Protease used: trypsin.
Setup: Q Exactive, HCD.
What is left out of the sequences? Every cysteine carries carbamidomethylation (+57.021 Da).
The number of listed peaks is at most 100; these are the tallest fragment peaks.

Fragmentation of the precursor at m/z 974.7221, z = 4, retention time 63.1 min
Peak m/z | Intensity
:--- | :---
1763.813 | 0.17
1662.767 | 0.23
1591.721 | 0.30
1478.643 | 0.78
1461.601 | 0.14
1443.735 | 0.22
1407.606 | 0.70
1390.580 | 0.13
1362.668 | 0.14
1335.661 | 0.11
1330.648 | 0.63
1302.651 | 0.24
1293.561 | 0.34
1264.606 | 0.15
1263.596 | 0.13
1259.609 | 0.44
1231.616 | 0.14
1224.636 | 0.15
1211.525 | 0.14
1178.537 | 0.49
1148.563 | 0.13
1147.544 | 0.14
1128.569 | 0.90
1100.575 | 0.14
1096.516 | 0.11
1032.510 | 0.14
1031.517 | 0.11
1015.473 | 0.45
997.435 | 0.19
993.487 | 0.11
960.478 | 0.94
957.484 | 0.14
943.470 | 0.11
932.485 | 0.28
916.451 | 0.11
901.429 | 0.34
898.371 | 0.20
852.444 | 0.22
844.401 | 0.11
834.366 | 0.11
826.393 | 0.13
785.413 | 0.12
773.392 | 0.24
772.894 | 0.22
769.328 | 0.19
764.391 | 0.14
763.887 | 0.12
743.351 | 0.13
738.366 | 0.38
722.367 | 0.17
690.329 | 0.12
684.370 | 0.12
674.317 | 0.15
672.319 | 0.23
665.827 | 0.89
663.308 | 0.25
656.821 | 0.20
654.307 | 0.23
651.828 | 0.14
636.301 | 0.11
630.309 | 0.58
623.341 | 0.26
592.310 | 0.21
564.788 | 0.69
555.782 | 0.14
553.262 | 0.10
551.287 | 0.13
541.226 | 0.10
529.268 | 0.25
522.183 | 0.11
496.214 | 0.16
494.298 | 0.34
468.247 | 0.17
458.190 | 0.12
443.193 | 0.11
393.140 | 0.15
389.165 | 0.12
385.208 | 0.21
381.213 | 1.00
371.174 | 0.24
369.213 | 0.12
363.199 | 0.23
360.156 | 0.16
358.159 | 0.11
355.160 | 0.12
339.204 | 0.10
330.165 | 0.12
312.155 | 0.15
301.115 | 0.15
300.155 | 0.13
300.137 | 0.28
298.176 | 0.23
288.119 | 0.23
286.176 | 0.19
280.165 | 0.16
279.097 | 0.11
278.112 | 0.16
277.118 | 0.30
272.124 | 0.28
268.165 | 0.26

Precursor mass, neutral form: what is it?
Result 3894.859 Da; calc: (m/z − 1.00728) × 4.

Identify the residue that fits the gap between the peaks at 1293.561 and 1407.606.
A residue mass of 114.043, that of asparagine (N), matches the observed gap of 114.045.

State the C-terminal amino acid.
The residue is lysine (K).

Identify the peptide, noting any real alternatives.
FETERPSLPAMALTADTSTLTAIANDYNYDEIFSK, probability 0.99

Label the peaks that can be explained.
268.165,int. ALT-H2O
277.118,b2
278.112,int. YN
279.097,int. DY
280.165,int. PSL-H2O
286.176,int. ALT
288.119,int. TAD
298.176,int. PSL
300.137,int. PAM
301.115,int. AND
358.159,int. DEI
360.156,b3-H2O
363.199,y3-H2O
369.213,int. SLPA
371.174,int. PAMA
381.213,y3
389.165,int. TADT
393.140,int. NDY
494.298,y4
522.183,int. NYDE
529.268,b9(2+)
555.782,b10-H2O(2+)
564.788,b10(2+)
623.341,y5
630.309,b11(2+)
656.821,b12-H2O(2+)
663.308,b5
665.827,b12(2+)
722.367,b13(2+)
738.366,y6
763.887,b14-H2O(2+)
764.391,b14-H2O(2+) isotope
772.894,b14(2+)
773.392,b14(2+) isotope
901.429,y7
916.451,b17(2+)
932.485,a8
960.478,b8
1015.473,y8
1100.575,a10
1128.569,b10
1178.537,y9
1231.616,a11
1259.609,b11
1293.561,y10
1302.651,a12
1330.648,b12
1390.580,y11-NH3
1407.606,y11
1443.735,b13
1478.643,y12
1591.721,y13
1662.767,y14
1763.813,y15

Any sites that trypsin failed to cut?
No.

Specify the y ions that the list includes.
y3, y4, y5, y6, y7, y8, y9, y10, y11, y12, y13, y14 and y15.

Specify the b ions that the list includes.
b2, b5, b8, b9, b10, b11, b12, b13, b14 and b17.